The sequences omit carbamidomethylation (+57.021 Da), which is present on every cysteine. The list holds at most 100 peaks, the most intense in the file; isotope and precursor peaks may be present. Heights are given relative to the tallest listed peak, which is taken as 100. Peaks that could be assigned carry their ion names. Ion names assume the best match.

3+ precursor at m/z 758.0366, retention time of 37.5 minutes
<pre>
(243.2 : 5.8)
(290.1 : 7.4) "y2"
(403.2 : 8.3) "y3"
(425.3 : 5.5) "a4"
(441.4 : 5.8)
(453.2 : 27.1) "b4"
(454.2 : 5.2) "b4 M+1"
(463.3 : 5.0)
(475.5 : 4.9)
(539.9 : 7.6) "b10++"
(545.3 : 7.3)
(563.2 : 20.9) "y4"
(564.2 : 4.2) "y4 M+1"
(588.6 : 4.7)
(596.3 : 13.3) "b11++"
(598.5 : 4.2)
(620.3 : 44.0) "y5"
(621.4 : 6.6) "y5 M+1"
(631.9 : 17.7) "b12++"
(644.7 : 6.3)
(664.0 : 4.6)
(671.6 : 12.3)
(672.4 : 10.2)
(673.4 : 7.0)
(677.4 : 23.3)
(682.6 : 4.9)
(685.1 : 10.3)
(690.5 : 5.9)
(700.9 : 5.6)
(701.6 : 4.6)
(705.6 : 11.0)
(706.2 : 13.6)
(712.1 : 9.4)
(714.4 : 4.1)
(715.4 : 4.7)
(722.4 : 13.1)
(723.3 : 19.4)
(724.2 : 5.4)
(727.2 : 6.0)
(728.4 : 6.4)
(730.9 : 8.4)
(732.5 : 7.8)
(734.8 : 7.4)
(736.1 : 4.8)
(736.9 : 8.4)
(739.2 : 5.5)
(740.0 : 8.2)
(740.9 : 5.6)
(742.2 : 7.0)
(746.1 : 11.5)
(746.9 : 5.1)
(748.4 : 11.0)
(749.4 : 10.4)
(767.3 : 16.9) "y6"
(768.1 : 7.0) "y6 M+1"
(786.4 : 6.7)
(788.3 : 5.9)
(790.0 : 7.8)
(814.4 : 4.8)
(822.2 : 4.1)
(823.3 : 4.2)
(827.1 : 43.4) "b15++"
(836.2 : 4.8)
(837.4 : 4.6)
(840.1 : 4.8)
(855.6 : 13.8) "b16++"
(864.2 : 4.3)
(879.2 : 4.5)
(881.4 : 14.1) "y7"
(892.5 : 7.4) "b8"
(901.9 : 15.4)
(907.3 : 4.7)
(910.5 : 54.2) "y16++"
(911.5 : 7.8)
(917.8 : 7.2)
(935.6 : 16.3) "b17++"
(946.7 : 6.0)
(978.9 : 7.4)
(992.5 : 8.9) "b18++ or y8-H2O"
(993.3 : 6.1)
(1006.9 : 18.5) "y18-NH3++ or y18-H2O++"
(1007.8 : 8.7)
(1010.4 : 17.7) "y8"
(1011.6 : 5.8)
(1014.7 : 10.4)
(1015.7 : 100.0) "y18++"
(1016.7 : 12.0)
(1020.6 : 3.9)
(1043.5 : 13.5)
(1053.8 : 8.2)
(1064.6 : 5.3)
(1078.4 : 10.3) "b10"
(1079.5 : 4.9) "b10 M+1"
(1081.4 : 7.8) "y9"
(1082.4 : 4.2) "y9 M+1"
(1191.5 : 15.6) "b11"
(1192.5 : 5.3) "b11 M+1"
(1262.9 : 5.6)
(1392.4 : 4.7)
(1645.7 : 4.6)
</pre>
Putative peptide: IEPIPENVDALAENFGCLDR
Assignment confidence: 99%
Bond coverage: 12 of 19; Taxon: Eubacterium limosum

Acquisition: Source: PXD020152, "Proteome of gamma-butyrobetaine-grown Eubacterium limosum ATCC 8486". Organism of origin: Eubacterium limosum. Recorded for this sample: strain: ATCC 8486; genome: CP019962.1; material: cells; treatment: gamma-butyrobetaine as growth substrate; dose: 50 mM; medium: defined anaerobic low salt medium. Protease used: trypsin. The mass spectrometer used for acquisition was Orbitrap Fusion. MS2 resolution: low (0.5 m/z tolerance).